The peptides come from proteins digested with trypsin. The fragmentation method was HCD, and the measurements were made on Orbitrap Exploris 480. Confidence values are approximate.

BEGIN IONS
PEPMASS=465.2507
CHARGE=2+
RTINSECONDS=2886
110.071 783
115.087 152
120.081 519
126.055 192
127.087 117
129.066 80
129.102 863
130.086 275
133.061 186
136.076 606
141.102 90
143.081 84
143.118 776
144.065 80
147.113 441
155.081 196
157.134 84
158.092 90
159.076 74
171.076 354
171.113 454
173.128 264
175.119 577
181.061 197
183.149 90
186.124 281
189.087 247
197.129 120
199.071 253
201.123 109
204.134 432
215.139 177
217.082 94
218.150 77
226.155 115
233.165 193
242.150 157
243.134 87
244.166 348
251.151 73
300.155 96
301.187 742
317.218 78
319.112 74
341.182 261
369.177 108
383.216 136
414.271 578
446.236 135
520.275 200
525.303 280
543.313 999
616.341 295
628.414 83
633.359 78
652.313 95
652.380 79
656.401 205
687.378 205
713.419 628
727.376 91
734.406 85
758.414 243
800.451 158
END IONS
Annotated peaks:
y1	147.113
y2	244.166
y3	301.187
y4	414.271
y5	543.313
y6	656.401
y7	713.419
y8	800.451
b2	217.082
y1-H2O	129.102
y1-NH3	130.086
y2-H2O	226.155
y5-H2O	525.303
b2-H2O	199.071
b4-H2O	369.177
a2	189.087
GLE internal	300.155
Leading candidate: ESGLELGPK (prob. 99%)
Mods: none; Monoisotopic mass: 928.4866 Da; Precursor error: +0.3 ppm; Bond coverage: 8 of 8; Observed mass: 928.487 Da; Order taken from the database: none